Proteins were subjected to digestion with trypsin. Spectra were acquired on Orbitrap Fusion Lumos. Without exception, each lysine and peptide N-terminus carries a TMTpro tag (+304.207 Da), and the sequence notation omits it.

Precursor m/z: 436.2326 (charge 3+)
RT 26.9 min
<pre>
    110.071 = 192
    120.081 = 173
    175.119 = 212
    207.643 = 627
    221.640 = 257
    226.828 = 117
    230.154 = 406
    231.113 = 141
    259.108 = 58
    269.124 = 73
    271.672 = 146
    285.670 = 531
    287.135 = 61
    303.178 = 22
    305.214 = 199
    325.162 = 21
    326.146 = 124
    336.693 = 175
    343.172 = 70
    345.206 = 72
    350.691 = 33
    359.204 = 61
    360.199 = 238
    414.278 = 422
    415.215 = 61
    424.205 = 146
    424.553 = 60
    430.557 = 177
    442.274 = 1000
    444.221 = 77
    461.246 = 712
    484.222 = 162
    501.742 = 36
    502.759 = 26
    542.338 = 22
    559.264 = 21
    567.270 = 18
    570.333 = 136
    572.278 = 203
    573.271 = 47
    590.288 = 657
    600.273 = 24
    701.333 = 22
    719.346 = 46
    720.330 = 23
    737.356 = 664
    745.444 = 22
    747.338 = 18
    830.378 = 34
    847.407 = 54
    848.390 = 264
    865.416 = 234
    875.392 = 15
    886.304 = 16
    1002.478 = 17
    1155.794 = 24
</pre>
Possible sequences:
1. HQFETGQR - very strong, 99%
Precursor error: +0.7 ppm
Bonds covered: 7 of 7
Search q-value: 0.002
Observed mass: 1305.676 Da
Cleavage: one end was not made by the enzyme
What each peak is: 442.274 is b1 | 461.246 is y4 | 737.356 is y6 | 590.288 is y5 | 285.670 is b2^2 | 414.278 is a1 | 848.390 is y7-NH3 | 221.640 is b1^2 | 360.199 is y3 | 865.416 is y7 | 175.119 is y1 | 572.278 is y5-H2O | 305.214 is intact tag | 110.071 is imm(H) | 430.557 is precursor-NH3^3 | 120.081 is imm(F) | 424.205 is y7-H2O^2 | 570.333 is b2 | 444.221 is y4-NH3 | 343.172 is y3-NH3 | 287.135 is y5-NH3^2 | 359.204 is b3^2 | 415.215 is b4-NH3^2 | 847.407 is y7-H2O | 719.346 is y6-H2O | 350.691 is b3-NH3^2 | 502.759 is b6^2 | 720.330 is y6-NH3 | 542.338 is a2 | 303.178 is y2